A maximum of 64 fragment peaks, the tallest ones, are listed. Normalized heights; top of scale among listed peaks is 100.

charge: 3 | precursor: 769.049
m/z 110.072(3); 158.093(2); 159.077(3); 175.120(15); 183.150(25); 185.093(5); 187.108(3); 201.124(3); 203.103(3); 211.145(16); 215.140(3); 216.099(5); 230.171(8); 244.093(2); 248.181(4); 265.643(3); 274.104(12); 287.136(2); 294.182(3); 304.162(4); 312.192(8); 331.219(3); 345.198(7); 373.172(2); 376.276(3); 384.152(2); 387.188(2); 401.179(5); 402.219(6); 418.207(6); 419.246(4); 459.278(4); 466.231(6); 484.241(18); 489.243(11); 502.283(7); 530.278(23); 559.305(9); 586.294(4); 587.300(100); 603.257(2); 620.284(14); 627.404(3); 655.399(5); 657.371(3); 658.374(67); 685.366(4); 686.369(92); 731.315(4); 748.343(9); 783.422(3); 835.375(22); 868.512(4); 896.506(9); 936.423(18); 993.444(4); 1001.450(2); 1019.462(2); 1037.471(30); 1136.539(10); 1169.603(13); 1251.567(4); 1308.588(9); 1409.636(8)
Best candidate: [+229.1629]-DGQGVPLTGN[+0.9840]VTTSQMANER - 0.99
Modifications: a TMT 6/10/11-plex tag on the N-terminus and deamidation on N10; Chemical formula: C91[13C]4H158N27[15N]O36S; Monoisotopic mass: 2304.1219 Da; Residues the ladder does not order: none
Peak assignments:
158.093: y1-NH3
159.077: internal TG
175.120: y1
183.150: internal PL-CO
185.093: internal TT-H2O
201.124: internal VT
203.103: internal TT
211.145: internal PL
215.140: internal LT
216.099: internal SQ
230.171: cleaved tag
244.093: internal NE
274.104: internal TGN[+0.9840]
287.136: y2-NH3
294.182: internal PLT-H2O
304.162: y2
312.192: internal PLT
345.198: b1
373.172: internal TGN[+0.9840]V
387.188: internal LTGN[+0.9840]
401.179: y3-NH3
402.219: b2
418.207: y3
484.241: internal PLTGN[+0.9840]
489.243: y4
502.283: a3
530.278: b3
559.305: a4
587.300: b4
603.257: y5-NH3
620.284: y5
658.374: a5
686.369: b5
731.315: y6-NH3
748.343: y6
783.422: b6
835.375: y7
868.512: a7
896.506: b7
936.423: y8
1019.462: y9-H2O
1037.471: y9
1136.539: y10
1169.603: b10
1251.567: y11
1308.588: y12
1409.636: y13

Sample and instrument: Taxon: Mus musculus.